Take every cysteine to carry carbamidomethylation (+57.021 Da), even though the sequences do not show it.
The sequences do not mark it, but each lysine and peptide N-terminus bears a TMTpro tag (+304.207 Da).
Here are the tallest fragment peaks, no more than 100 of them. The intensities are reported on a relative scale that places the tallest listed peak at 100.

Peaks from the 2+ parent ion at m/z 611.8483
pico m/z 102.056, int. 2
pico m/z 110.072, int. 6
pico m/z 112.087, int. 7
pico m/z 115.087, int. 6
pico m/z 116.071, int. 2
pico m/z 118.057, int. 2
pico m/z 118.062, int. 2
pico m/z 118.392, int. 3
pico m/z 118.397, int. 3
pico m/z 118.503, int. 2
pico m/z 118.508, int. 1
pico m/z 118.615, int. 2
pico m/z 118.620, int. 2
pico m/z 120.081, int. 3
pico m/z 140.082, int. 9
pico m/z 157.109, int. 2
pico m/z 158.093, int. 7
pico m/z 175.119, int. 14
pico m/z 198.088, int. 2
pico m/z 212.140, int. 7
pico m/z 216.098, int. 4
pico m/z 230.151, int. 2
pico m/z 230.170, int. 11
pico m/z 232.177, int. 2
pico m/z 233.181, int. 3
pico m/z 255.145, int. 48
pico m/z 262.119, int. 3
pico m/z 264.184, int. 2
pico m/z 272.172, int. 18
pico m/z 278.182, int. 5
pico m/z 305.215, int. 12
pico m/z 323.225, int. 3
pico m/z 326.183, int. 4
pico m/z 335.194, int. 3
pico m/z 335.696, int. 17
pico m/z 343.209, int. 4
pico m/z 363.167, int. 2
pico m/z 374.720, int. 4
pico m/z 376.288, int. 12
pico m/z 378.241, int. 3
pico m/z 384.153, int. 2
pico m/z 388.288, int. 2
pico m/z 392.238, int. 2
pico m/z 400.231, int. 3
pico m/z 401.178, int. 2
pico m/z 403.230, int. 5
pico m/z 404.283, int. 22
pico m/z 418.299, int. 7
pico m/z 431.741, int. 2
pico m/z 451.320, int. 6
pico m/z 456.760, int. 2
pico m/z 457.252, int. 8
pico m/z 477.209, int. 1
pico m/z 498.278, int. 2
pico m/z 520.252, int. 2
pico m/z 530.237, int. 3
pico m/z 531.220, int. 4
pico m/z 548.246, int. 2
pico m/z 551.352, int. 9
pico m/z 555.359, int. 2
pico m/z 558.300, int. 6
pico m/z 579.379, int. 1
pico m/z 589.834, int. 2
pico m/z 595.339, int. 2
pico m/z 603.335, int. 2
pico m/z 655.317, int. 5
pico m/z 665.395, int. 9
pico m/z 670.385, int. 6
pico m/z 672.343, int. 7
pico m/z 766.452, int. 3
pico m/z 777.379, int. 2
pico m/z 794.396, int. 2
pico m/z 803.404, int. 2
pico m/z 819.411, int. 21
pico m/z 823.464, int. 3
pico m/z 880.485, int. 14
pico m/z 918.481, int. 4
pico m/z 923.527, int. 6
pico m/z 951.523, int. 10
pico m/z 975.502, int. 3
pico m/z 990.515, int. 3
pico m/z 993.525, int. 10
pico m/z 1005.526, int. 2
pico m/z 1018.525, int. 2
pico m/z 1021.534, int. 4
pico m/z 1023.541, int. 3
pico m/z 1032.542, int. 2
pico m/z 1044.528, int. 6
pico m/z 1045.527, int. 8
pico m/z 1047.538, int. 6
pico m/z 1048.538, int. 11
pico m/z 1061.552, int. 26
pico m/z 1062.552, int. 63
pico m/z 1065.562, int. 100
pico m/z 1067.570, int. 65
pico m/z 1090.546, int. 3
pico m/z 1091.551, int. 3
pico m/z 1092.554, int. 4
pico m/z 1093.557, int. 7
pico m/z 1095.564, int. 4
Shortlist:
1. VFNTGGAPR - 0.99
PTMs: only the fixed ones
Calculated mass: 1221.6791 Da
Precursor mass error: +2.4 ppm
Intensity explained: 34%
Source protein: Multifunctional protein CAD (CAD, P27708)
Position in protein: 169-177
Species: Homo sapiens
Observed mass: 1221.682 Da
Identified fragments: 112.087 imm(R-NH3), 120.081 imm(F), 157.109 y1-H2O, 158.093 y1-NH3, 175.119 y1, 198.088 internal-TGG-H2O, 216.098 internal-TGG, 255.145 y2-NH3, 272.172 y2, 305.215 tag ion, 326.183 y3-NH3, 343.209 y3, 363.167 internal-FNT, 376.288 a1, 400.231 y4, 404.283 b1, 457.252 y5, 551.352 b2, 558.300 y6, 603.335 precursor-NH3(2+), 655.317 y7-NH3, 665.395 b3, 672.343 y7, 819.411 y8, 823.464 b5, 880.485 b6, 923.527 a7, 951.523 b7

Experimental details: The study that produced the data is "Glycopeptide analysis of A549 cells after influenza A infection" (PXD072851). Recorded for this sample: organism: Homo sapiens; influenza A virus; strain: A549; material: cells; fraction: F13. Digestion: trypsin. MS/MS fragmentation: HCD.